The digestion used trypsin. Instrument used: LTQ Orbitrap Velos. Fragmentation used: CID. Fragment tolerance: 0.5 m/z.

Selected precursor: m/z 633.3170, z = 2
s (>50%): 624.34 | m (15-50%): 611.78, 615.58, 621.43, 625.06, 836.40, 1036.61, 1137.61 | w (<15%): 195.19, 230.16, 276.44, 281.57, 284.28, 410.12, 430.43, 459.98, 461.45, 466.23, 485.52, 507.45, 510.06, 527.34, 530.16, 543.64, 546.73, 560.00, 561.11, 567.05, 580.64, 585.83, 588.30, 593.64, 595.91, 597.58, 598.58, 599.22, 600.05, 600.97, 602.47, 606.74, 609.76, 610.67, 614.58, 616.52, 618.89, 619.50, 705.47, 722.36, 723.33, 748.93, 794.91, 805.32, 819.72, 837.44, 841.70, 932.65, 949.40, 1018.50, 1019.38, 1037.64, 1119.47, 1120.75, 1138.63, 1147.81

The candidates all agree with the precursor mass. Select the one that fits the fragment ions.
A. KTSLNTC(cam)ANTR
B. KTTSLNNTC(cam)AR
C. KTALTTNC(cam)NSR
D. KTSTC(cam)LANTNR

A (KTSLNTC(cam)ANTR). Totals of matched b and y ions: 12 for A, 7 for B, 5 for C and 5 for D.

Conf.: 0.99
Interpreted peaks: 624.34 is precursor-18^2+, 1036.61 is y9, 1137.61 is y10, 836.40 is y7, 621.43 is y5, 1138.63 is y10 isotope, 722.36 is y6, 949.40 is y8, 461.45 is y4, 1037.64 is y9 isotope, 1119.47 is y10-18, 723.33 is y6 isotope, 805.32 is b7, 230.16 is b2, 527.34 is b5-17, 1018.50 is y9-18, 430.43 is b4, 837.44 is y7 isotope, 1019.38 is y9-18 isotope